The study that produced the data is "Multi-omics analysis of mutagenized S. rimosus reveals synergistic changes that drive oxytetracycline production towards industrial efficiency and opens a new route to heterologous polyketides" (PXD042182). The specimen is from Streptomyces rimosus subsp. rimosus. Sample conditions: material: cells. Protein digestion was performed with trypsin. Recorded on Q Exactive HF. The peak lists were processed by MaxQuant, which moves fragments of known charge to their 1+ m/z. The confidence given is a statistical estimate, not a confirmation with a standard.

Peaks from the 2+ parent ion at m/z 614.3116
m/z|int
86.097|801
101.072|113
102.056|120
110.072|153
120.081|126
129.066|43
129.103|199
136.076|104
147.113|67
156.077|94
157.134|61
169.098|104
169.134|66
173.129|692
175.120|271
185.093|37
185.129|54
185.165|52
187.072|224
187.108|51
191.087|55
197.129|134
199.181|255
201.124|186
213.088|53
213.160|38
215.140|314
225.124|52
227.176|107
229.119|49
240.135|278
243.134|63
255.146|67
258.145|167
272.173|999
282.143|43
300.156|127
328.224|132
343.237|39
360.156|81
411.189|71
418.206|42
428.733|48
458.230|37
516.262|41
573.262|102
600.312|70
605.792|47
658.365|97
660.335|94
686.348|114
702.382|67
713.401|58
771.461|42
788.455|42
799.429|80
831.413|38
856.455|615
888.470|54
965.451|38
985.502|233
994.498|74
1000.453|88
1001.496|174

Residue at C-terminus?
Arginine, written R.

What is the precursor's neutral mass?
In daltons, 1226.609, from (m/z − 1.00728) × 2.

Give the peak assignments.
86.097 = imm L/I | 102.056 = a1+ | 175.120 = y1+ | 215.140 = a2+ | 225.124 = b2-H2O+ | 243.134 = b2+ | 255.146 = y2-NH3+ | 272.173 = y2+ | 282.143 = b3-H2O+ | 300.156 = b3+ | 411.189 = b4-H2O+ | 573.262 = y5+ | 686.348 = y6+ | 799.429 = y7+ | 985.502 = y9+

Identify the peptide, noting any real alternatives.
- EIGELLADDPR 0.99